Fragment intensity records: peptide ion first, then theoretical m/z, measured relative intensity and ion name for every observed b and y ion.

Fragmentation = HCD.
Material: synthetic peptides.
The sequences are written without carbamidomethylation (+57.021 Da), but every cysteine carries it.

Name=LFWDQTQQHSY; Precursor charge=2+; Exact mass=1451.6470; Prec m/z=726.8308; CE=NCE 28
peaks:
182.081=4% y1
261.160=44% b2
269.113=6% y2
406.172=24% y3
446.201=2% y7^2
447.239=5% b3
534.231=15% y4
562.266=6% b4
596.755=37% y9^2
636.294=2% b10^2
662.289=18% y5
670.289=13% y10^2
690.325=4% b5
763.337=37% y6
791.372=3% b6
891.396=31% y7
919.431=3% b7
1006.422=85% y8
1192.502=100% y9
1339.570=9% y10

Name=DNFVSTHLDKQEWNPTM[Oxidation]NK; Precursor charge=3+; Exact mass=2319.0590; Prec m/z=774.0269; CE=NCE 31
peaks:
147.113=7% y1
230.077=100% b2
261.156=9% y2
377.146=57% b3
408.191=7% y3
476.214=9% b4
509.239=6% y4
606.292=62% y5
643.312=7% b11^2
646.309=5% y10^2
703.822=4% y11^2
707.833=7% b12^2
720.334=20% y6
760.364=5% y12^2
828.894=11% y13^2
857.895=6% b14^2
879.417=10% y14^2
906.414=18% y7
906.421=18% b15^2
914.437=13% b8
922.933=45% y15^2
972.468=25% y16^2
1029.464=7% b9
1035.456=8% y8
1046.002=10% y17^2
1157.559=4% b10
1163.515=7% y9
1406.637=4% y11

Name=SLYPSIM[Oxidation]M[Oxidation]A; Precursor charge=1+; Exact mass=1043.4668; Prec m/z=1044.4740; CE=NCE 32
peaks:
201.123=14% b2
237.090=21% y2
364.187=15% b3
384.126=73% y3
461.239=6% b4
497.210=16% y4
548.271=2% b5
584.242=4% y5
661.356=2% b6
681.295=100% y6
808.391=2% b7
844.358=15% y7

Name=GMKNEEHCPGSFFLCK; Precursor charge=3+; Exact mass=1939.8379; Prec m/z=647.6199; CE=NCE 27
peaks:
147.113=31% y1
189.069=5% b2
307.143=21% y2
413.679=23% b7^2
420.228=12% y3
478.239=32% y8^2
493.695=62% b8^2
558.254=16% y9^2
567.296=6% y4
570.732=4% b10^2
626.784=8% y10^2
687.782=6% b12^2
689.292=7% b6
691.305=4% y11^2
714.364=5% y5
761.316=20% b13^2
801.396=8% y6
812.848=43% y13^2
817.858=12% b14^2
826.351=26% b7
858.418=14% y7
876.895=32% y14^2
897.873=5% b15^2
955.471=100% y8
986.382=15% b8
1115.501=9% y9

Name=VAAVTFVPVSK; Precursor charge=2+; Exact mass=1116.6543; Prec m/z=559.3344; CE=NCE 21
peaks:
147.113=12% y1
171.113=53% b2
242.150=51% b3
341.218=39% b4
389.229=9% y7^2
430.266=29% y4
442.266=13% b5
474.282=15% y9^2
529.334=15% y5
589.334=13% b6
676.403=37% y6
688.403=10% b7
777.451=100% y7
876.519=23% y8
947.556=37% y9

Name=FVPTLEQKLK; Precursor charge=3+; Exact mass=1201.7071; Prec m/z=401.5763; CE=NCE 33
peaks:
147.113=66% y1
247.144=50% b2
258.679=3% y4^2
260.197=38% y2
379.742=13% y6^2
388.292=37% y3
430.266=22% y7^2
478.792=91% y8^2
516.350=35% y4
645.393=60% y5
758.477=87% y6
859.525=100% y7

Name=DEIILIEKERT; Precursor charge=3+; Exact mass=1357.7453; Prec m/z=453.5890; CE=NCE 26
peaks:
120.066=2% y1
245.077=34% b2
267.156=1% y4^2
276.167=1% y2
331.677=1% y5^2
358.161=3% b3
388.219=11% y6^2
405.209=2% y3
444.761=33% y7^2
471.245=1% b4
501.303=67% y8^2
533.304=5% y4
557.845=100% y9^2
622.366=4% y10^2
662.347=11% y5
775.431=11% y6
888.515=11% y7

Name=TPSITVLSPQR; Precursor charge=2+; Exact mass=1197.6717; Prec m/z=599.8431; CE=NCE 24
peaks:
175.119=20% y1
199.108=42% b2
286.140=15% b3
399.224=30% b4
400.230=37% y3
487.262=64% y4
500.271=30% b5
500.793=12% y9^2
549.319=33% y10^2
699.415=42% y6
712.424=20% b7
800.462=100% y7
913.547=18% y8
1000.579=28% y9

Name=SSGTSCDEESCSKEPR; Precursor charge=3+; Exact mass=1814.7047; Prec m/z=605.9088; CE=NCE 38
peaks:
175.071=17% b2
175.119=13% y1
272.172=100% y2
388.690=6% y6^2
401.214=11% y3
432.206=9% y7^2
496.727=6% y8^2
529.309=10% y4
561.248=12% y9^2
616.341=20% y5
618.762=17% y10^2
698.777=14% y11^2
742.293=28% y12^2
776.372=13% y6
821.328=7% y14^2
863.404=35% y7
992.447=22% y8
1121.489=9% y9
1236.516=14% y10